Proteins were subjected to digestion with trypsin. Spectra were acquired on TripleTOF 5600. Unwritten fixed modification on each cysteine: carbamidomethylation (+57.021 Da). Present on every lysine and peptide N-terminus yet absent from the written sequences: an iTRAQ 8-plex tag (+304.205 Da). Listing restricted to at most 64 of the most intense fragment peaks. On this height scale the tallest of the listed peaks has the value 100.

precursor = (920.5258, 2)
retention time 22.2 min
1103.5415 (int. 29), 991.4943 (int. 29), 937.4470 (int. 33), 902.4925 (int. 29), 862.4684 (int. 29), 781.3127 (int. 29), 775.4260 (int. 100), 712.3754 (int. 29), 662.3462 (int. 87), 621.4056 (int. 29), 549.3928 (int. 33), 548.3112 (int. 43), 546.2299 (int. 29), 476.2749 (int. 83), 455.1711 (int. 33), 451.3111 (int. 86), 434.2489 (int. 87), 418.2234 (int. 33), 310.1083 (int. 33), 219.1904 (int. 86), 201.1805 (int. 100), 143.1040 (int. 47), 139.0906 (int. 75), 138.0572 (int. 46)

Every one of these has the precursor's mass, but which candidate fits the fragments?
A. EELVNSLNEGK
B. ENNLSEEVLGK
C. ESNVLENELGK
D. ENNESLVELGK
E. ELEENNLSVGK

B (ENNLSEEVLGK).

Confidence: 99%
Fragment annotation:
| m/z | ion |
|---|---|
| 434.2489 | b1 |
| 451.3111 | y1 |
| 662.3462 | b3 |
| 775.4260 | b4 |
| 862.4684 | b5 |
| 991.4943 | b6 |